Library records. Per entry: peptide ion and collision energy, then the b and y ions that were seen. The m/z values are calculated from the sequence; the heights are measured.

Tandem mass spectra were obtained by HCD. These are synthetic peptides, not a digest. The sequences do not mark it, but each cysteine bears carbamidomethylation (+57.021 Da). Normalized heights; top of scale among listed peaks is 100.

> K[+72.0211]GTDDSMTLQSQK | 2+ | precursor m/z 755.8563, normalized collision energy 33
147.113 24 y_1
258.145 100 b_2
275.171 15 y_2
359.193 59 b_3
362.203 86 y_3
454.687 2 b_8 2+
474.219 24 b_4
490.262 55 y_4
589.246 19 b_5
603.346 40 y_5
676.278 4 b_6
704.394 63 y_6
807.319 5 b_7
835.434 36 y_7
908.367 6 b_8
922.466 59 y_8
1021.451 5 b_9
1037.493 53 y_9
1149.509 3 b_10
1152.520 53 y_10
1236.541 11 b_11
1253.568 60 y_11
1310.589 81 y_12

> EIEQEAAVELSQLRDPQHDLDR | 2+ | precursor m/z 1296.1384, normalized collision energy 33
175.119 37 y_1
403.230 25 y_3
518.257 6 y_4
655.316 7 y_5
796.911 14 y_13 2+
880.427 100 y_7
982.003 10 y_17 2+
1110.554 10 y_19 2+
1711.850 32 b_15

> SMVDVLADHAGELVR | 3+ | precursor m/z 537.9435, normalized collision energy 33
175.119 37 y_1
219.080 88 b_2
274.187 5 y_2
318.148 5 b_3
387.271 13 y_3
391.219 46 y_7 2+
433.175 7 b_4
448.733 24 y_8 2+
484.251 46 y_9 2+
516.314 5 y_4
532.244 2 b_5
540.793 77 y_10 2+
573.336 62 y_5
590.328 41 y_11 2+
644.373 70 y_6
647.841 69 y_12 2+
697.375 56 y_13 2+
762.896 2 y_14 2+
781.432 78 y_7
896.458 70 y_8
967.496 100 y_9
1080.580 39 y_10
1179.648 5 y_11
1294.675 3 y_12

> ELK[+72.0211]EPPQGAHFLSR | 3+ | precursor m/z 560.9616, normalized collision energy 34
175.119 7 y_1
243.134 13 b_2
262.151 4 y_2
330.185 3 y_5 2+
365.703 1 y_6 2+
375.235 6 y_3
394.214 3 y_7 2+
443.250 8 b_3
458.243 3 y_8 2+
506.770 50 y_9 2+
511.761 1 b_9 2+
522.303 9 y_4
555.296 100 y_10 2+
572.293 1 b_4
619.817 1 y_11 2+
659.362 10 y_5
730.399 4 y_6
787.421 23 y_7
894.457 1 b_7
915.480 11 y_8
1012.532 24 y_9
1022.515 1 b_9
1109.585 7 y_10

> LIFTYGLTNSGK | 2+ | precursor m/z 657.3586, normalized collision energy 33
147.113 6 y_1
204.134 6 y_2
227.175 65 b_2
291.166 15 y_3
374.244 6 b_3
405.209 32 y_4
420.217 4 y_8 2+
475.292 4 b_4
506.257 47 y_5
619.341 17 y_6
676.362 84 y_7
839.426 73 y_8
940.473 58 y_9
1087.542 100 y_10
1200.626 3 y_11

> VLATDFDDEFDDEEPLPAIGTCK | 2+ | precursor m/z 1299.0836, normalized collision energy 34
147.113 3 y_1
213.160 25 b_2
284.197 10 b_3
307.143 28 y_2
408.191 12 y_3
465.213 53 y_4
578.297 28 y_5
649.334 8 y_6
746.387 100 y_7
859.471 7 y_8
956.523 39 y_9
1444.662 5 y_13